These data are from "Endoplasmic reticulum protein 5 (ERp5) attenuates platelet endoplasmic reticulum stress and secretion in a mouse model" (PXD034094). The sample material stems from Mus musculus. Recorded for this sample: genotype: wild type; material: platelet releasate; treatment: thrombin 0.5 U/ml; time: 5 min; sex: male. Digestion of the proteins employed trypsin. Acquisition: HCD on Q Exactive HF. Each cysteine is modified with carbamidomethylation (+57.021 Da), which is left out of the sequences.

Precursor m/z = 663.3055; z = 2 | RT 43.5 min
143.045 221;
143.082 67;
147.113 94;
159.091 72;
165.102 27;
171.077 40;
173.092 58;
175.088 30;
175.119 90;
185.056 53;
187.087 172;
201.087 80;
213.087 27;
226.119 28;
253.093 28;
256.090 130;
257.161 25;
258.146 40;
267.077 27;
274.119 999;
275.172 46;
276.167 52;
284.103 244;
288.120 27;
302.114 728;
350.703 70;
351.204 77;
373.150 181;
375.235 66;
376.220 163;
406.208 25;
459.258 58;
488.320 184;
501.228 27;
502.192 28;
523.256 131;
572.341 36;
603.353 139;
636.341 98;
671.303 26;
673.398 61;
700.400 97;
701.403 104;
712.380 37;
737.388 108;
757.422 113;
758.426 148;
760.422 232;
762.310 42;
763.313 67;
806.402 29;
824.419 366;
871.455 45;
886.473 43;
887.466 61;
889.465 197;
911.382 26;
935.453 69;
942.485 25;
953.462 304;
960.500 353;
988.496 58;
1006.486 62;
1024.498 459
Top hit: DWAESTLM(ox)TQK, probability 0.99
Mass error: -0.4 ppm
Intensity explained: 68%
Protein match: Coagulation factor X (F10, O88947)
Position in protein: 344-354
Organism: Mus musculus
Neutral mass: 1324.596 Da
Residues whose order the peaks leave open: D1-W2
Peak identities: 147.113: y1+; 275.172: y2+; 376.220: y3+; 523.256: y4+; 636.341: y5+; 737.388: y6+; 824.419: y7+; 953.462: y8+; 1024.498: y9+; 302.114: b2+; 373.150: b3+; 502.192: b4+; 257.161: y2-H2O+; 258.146: y2-NH3+; 459.258: y4-CH4SO+; 572.341: y5-CH4SO+; 760.422: y7-CH4SO+; 806.402: y7-H2O+; 889.465: y8-CH4SO+; 935.453: y8-H2O+; 960.500: y9-CH4SO+; 1006.486: y9-H2O+; 284.103: b2-H2O+; 274.119: a2+; 173.092: int(AE-CO); 201.087: int(AE); 288.120: int(AES); 159.091: immonium W